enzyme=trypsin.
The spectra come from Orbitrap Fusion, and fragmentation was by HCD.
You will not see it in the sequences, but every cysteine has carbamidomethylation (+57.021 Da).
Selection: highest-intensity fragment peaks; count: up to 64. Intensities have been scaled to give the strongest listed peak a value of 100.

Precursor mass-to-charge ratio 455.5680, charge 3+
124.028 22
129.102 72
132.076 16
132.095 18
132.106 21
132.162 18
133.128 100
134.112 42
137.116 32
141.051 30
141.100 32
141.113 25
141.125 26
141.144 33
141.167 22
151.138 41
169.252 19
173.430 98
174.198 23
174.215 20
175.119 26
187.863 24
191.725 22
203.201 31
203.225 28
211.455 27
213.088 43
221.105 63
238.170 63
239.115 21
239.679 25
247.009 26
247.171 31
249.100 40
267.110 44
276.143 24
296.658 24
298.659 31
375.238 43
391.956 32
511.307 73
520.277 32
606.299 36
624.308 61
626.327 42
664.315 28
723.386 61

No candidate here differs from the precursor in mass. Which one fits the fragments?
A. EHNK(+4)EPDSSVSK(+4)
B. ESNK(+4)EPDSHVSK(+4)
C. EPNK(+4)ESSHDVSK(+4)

Pick A, EHNK(+4)EPDSSVSK(+4). Counting the matched b and y ions gives 6 for A, 2 for B and 2 for C.

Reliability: 99%
Labelled peaks:
| m/z | ion |
|---|---|
| 133.128 | y1-H2O |
| 511.307 | y5 |
| 238.170 | y2 |
| 624.308 | b5-H2O |
| 723.386 | y7 |
| 267.110 | b2 |
| 134.112 | y1-NH3 |
| 626.327 | y6 |
| 151.138 | y1 |
| 249.100 | b2-H2O |
| 239.115 | a2 |